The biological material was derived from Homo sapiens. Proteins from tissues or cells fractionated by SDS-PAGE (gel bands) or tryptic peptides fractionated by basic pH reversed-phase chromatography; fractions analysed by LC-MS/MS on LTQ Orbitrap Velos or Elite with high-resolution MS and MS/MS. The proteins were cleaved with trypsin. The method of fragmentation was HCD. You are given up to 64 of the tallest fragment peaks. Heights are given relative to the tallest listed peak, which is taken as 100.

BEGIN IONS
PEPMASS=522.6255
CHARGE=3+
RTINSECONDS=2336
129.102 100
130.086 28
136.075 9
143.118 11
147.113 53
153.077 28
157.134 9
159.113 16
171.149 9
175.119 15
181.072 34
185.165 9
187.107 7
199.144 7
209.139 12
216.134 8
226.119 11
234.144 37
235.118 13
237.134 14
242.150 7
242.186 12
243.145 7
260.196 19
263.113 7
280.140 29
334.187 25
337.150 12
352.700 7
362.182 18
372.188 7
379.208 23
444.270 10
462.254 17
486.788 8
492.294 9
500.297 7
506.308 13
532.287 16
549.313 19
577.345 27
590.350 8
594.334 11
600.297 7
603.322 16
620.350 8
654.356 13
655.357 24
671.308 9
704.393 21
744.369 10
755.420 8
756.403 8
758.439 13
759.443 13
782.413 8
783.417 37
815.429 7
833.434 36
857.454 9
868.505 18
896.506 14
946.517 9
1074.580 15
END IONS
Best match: (carb)-HVVLGAIENKVESK 99%
Calculated monoisotopic mass: 1564.8573 Da; Share of listed intensity explained: 50%; Organism: Homo sapiens; Order not shown by the fragments: V11-E12
Assignments: y1+ +K 147.113, y2+ +S 234.144, y4+ +VE 462.254, y5+ +K 590.350, y6+ +N 704.393, y6++ 352.700, y7+ +E 833.434, y8+ +I 946.517, y10+ +GA 1074.580, y11++ +L 594.334, b1+ +(carb)-H 181.072, b2+ +V 280.140, b3+ +V 379.208, b4+ +L 492.294, b5+ +G 549.313, b6+ +A 620.350, y1-H2O+ 129.102, y1-NH3+ 130.086, y2-H2O+ 216.134, y7-H2O+ 815.429, a1+ 153.077, int(LGA) 242.150, int(ENK) 372.188